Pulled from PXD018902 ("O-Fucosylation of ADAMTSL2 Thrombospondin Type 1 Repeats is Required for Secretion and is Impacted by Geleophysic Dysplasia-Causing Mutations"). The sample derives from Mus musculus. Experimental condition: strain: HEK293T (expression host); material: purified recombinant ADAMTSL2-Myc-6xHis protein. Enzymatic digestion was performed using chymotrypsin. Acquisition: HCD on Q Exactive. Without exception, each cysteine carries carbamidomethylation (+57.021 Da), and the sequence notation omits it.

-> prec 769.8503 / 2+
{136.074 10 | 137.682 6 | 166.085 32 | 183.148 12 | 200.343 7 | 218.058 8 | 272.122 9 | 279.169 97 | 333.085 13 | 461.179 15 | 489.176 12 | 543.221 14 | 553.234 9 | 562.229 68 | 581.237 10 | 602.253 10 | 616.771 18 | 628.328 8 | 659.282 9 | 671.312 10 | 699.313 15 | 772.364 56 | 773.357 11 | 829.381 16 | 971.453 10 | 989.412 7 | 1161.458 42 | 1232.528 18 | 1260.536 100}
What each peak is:
y(1)	166.09
int(GC)	218.06
int(DGV)	272.12
y(2)	279.17
int(GCD)	333.09
int(PIGCD)	543.22
b(5)	562.23
b(11)++	581.24
b(6)	659.28
b(7)	772.36
b(8)	829.38
b(9)	989.41
b(11)	1161.46
a(12)	1232.53
b(12)	1260.54
Candidate sequences:
  SGKCEPIGCDGVLF, probability 0.99
Modified residues: only the fixed ones
Elemental formula: C65H103N17O22S2
Theoretical neutral mass: 1537.6905 Da
Precursor mass error: -2.9 ppm
Intensity explained: 77%
Termini: one end was not made by the enzyme
Residues the ladder does not order: S1-E5, D10-G11